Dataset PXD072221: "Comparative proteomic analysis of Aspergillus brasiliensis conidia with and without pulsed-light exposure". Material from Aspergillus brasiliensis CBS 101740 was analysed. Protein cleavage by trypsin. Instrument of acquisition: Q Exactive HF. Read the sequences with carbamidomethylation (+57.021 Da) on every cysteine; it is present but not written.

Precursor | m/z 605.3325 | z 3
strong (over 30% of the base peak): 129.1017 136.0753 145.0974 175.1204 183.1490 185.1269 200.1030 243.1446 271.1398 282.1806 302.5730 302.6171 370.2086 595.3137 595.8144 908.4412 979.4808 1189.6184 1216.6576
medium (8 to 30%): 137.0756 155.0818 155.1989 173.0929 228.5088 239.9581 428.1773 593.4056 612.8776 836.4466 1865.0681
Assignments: y7 908.4412, b3 200.1030, y8 979.4808, y10 1189.6184, y10²⁺ 13C 595.8144, y10²⁺ 595.3137, int API 282.1806, y1-H2O 129.1017, b5 370.2086, b4 271.1398, imm Y 136.0753, a4 243.1446
Leading candidate: AGAAVIAAPIAPYEESRK
Confidence: 90%
Not ruled out: n/a
Chemical formula: C81H132N22O25
Calculated monoisotopic mass: 1812.9734 Da
Matched intensity: 51%
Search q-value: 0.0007
Source protein: Sulfate adenylyltransferase (MET3, A0A1L9V2V9)
Species: Aspergillus brasiliensis
Observed mass: 1812.976 Da
Order not fixed by the main ion series: A1-A3, I6-A8, P9-I10, P12-K18